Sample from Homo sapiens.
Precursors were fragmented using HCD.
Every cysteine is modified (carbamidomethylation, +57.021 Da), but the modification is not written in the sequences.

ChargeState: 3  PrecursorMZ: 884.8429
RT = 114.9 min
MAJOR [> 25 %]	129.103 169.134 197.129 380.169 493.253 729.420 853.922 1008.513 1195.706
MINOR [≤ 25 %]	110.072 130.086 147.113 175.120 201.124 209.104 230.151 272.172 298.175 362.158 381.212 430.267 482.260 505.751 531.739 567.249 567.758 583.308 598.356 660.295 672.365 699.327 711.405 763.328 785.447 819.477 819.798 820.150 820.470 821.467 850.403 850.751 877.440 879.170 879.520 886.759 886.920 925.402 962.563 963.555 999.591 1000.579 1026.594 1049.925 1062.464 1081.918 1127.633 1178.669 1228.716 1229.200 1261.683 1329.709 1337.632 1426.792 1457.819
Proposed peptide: PVTTTTKPVTTTTKPVTIINQPSVK
ID confidence: 99%
Modified residues: none | Formula: C118H206N30O38 | Intensity explained: 49% | Backbone bonds with an ion: 12 of 24 | Protein match: Collagen alpha-3(VI) chain (COL6A3, P12111) | Residues: 2882-2906 | Observed mass: 2651.507 Da | Residues whose order the peaks leave open: P1-V2, T4-K7, P8-T10, P15-V16, T17-I18, N20-Q21, P22-V24
Peak annotations: 129.103 y1-H2O+, 130.086 y1-NH3+, 147.113 y1+, 169.134 a2+, 197.129 b2+, 298.175 b3+, 381.212 b4-H2O+, 430.267 y4+, 482.260 b5-H2O+, 583.308 b6-H2O+, 598.356 y11++, 672.365 y6+, 711.405 b7-H2O+, 729.420 b7+, 785.447 y7+, 819.477 y23+++, 879.170 prec-NH3+++, 962.563 y18++, 999.591 y9+, 1026.594 b10+, 1127.633 b11+, 1178.669 y11-NH3+, 1195.706 y11+, 1228.716 y23++, 1329.709 b13+, 1457.819 b14+